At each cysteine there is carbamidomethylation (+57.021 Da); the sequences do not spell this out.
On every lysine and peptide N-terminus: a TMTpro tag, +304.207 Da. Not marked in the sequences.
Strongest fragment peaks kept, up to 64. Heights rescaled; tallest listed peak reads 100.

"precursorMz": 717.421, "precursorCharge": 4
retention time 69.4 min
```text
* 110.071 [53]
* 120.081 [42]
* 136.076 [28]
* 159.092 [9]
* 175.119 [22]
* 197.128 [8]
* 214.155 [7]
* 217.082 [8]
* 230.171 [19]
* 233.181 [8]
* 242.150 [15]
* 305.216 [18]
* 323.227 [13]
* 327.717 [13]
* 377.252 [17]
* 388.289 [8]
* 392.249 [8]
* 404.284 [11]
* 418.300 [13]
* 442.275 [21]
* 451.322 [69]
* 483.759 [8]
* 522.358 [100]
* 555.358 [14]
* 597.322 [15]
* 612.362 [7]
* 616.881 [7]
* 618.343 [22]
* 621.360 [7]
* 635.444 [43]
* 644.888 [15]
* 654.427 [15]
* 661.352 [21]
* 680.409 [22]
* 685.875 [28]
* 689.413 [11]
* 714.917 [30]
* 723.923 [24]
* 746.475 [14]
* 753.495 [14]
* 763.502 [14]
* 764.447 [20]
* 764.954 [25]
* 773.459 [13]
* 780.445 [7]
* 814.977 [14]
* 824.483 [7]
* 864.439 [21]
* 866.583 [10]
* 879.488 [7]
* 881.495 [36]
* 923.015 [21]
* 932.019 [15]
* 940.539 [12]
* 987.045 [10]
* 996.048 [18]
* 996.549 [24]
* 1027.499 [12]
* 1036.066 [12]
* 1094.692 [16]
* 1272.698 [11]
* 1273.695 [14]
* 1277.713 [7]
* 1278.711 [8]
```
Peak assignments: {"110.071": "Imm-H", "214.155": "int. QL-CO", "217.082": "int. TD", "242.150": "int. QL", "305.216": "whole tag", "327.717": "b3^2", "377.252": "b4^2", "442.275": "b1", "451.322": "y1", "522.358": "y2", "555.358": "b2", "635.444": "y3", "644.888": "b9^2", "654.427": "b3", "680.409": "b10^2", "714.917": "b11-H2O^2", "723.923": "b11^2", "746.475": "y4-NH3", "753.495": "b4", "763.502": "y4", "764.447": "b12-H2O^2", "764.954": "b12-H2O^2 M+1", "773.459": "b12^2", "814.977": "b13-H2O^2", "866.583": "b5", "881.495": "b14^2", "923.015": "b15-H2O^2", "932.019": "b15^2", "987.045": "b16-H2O^2", "996.048": "b16^2", "996.549": "b16^2 M+1", "1094.692": "b7"}
Best hit: HIVVILDHGASVTDTQLQIAK - 0.99
Modified residues: only the fixed ones
Share of listed intensity explained: 63%
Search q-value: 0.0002
Taxon: Homo sapiens
Observed mass: 2865.655 Da
Order not fixed by the main ion series: L6-D7, H8-G9, T13-D14

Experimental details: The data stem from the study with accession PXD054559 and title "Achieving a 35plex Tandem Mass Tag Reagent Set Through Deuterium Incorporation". Organism of origin: Homo sapiens. Conditions of this sample: material: cells. Cleaved with trypsin. Fragmented using HCD.